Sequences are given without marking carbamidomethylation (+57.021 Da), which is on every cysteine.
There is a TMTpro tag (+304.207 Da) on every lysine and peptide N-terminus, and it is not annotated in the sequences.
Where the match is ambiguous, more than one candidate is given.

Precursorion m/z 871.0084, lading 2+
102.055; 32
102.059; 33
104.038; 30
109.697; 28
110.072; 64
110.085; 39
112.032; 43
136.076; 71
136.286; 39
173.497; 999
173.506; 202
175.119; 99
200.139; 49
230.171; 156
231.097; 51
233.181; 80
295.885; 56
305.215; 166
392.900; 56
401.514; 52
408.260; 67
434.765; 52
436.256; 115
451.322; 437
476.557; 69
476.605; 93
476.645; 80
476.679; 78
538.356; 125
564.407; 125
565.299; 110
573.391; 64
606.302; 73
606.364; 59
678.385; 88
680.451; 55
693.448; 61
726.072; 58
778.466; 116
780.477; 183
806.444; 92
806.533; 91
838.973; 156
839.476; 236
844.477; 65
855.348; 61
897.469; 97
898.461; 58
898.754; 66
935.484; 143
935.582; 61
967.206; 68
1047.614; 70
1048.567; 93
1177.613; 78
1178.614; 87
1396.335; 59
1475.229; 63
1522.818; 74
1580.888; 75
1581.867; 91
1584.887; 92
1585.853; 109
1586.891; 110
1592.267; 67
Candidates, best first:
1) MELQEIQ(+0.98)LK 50%
2) MEIQEIQ(+0.98)LK 50%
Peak annotations (best match): 451.322 [y1]; 564.407 [y2]; 693.448 [y3]; 806.533 [y4]; 935.582 [y5]; 436.256 [b1]; 565.299 [b2]; 678.385 [b3]; 806.444 [b4]; 935.484 [b5]; 1048.567 [b6]; 1177.613 [b7]; 408.260 [a1]; 102.055 [E immonium]; 305.215 [tag ion]; 1178.614 [b7+i]

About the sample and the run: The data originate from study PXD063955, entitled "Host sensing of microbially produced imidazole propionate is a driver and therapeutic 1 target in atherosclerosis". In terms of species, the sample is from Mus musculus. Proteolysis was carried out with trypsin. Run on Orbitrap Fusion, fragmented with HCD.